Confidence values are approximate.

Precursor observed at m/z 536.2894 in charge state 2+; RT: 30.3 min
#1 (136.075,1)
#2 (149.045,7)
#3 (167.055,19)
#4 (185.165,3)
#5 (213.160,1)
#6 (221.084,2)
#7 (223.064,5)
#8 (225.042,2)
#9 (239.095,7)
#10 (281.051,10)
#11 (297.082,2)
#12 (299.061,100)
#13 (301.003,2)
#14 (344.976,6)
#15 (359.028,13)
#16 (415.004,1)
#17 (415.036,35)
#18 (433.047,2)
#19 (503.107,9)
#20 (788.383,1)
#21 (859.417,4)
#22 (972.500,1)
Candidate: VLAKYYDK(lac) (25%); VLAK(lac)YYDK (15%); something else (60%)
Same sequence; the site is what is uncertain.
Measured neutral mass: 1070.564 Da
Peak identities, assuming the first:
788.383	y5
859.417	y6
972.500	y7
213.160	b2
185.165	a2
136.075	immonium Y

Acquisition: Organism(s): Frankliniella sp. BIOUG14947-G11. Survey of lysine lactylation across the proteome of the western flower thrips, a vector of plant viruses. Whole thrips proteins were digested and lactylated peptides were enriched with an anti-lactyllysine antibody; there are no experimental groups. Sample details: material: whole insect; extract: anti-lactyllysine immunoaffinity enrichment. Protease: trypsin. Mass spectrometer Q Exactive HF, fragmentation HCD.